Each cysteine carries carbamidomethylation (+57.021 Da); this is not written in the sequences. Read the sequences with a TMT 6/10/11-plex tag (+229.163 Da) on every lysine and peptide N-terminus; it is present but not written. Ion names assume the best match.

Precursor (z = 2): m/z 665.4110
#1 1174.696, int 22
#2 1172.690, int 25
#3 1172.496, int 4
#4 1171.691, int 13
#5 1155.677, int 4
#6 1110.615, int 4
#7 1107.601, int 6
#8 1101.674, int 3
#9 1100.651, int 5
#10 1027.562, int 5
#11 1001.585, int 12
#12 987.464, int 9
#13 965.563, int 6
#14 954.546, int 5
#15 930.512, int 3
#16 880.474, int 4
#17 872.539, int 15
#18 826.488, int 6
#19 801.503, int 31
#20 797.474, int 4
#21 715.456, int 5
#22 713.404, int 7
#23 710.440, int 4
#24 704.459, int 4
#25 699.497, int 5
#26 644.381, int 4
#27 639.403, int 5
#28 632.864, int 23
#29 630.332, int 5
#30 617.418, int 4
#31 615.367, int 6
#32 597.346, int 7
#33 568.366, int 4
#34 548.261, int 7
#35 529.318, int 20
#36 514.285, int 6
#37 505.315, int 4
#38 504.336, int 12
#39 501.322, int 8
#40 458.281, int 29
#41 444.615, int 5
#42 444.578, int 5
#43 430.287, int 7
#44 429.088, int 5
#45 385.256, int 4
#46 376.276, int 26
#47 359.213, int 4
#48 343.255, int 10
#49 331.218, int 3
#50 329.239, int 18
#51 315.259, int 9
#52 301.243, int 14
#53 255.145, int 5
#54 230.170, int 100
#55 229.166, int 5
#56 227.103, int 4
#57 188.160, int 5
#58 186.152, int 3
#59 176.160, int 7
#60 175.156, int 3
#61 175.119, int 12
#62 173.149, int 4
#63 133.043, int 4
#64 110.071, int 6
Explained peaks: 230.170 intact tag, 301.243 a1, 329.239 b1, 376.276 y1, 430.287 a2, 458.281 b2, 501.322 a3, 504.336 y2, 529.318 b3, 617.418 y3, 713.404 b5, 801.503 y5, 826.488 b6, 872.539 y6, 954.546 b7, 1001.585 y7
Best match: VEAPSLQK [99%]
Monoisotopic mass: 1328.8069 Da
Matched intensity: 51%
Cleavages seen: 6 of 7
Protein's organism: Rattus norvegicus

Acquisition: organism=Rattus norvegicus. The sample: strain: INS-1E; material: cell lysate; medium: Krebs-Ringer bicarbonate HEPES buffer; multiplexed conditions: high glucose 16.7 mM and low glucose 2.5 mM at 5, 30 and 60 min. Digest: trypsin. The mass spectrometer used for acquisition was LTQ Orbitrap Elite.